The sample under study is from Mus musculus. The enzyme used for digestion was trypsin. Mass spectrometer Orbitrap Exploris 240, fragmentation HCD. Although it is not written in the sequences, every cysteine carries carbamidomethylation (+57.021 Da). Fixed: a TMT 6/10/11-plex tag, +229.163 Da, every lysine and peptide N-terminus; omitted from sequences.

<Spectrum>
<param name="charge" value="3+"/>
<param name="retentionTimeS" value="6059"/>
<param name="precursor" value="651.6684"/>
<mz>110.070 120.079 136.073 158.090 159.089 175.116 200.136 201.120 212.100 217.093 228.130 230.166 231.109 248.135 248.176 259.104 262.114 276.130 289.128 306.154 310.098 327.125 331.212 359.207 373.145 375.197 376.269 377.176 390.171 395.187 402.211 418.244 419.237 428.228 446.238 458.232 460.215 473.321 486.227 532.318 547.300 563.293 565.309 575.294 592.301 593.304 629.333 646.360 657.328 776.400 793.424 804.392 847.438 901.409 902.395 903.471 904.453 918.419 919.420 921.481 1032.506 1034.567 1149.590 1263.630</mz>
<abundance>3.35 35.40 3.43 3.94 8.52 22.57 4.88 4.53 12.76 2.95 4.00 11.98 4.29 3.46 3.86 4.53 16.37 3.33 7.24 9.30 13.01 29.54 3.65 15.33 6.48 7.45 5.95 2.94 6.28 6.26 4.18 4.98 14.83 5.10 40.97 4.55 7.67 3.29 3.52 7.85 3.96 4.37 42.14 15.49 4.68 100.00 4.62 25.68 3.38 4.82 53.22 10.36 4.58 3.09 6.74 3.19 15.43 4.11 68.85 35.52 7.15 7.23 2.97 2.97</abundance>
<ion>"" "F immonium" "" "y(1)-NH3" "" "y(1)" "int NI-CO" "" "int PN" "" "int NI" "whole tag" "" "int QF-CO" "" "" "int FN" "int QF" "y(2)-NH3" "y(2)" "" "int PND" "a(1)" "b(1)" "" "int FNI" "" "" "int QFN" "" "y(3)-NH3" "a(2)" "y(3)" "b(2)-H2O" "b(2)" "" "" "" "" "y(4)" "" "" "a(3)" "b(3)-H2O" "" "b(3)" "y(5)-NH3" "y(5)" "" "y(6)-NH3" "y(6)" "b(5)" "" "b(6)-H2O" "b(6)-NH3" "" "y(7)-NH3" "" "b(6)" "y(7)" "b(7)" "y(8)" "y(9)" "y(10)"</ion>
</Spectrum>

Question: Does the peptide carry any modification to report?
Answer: Nope.

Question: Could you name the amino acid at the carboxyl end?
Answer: Arginine, symbol R.

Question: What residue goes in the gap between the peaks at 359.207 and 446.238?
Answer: They sit 87.031 apart, and that matches serine (S) (residue mass 87.032).

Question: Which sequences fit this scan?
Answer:
1) ESFPNDLQFNILMR (0.99)

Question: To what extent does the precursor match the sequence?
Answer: By calculation the m/z is 651.6749, which means an error of -10.0 ppm.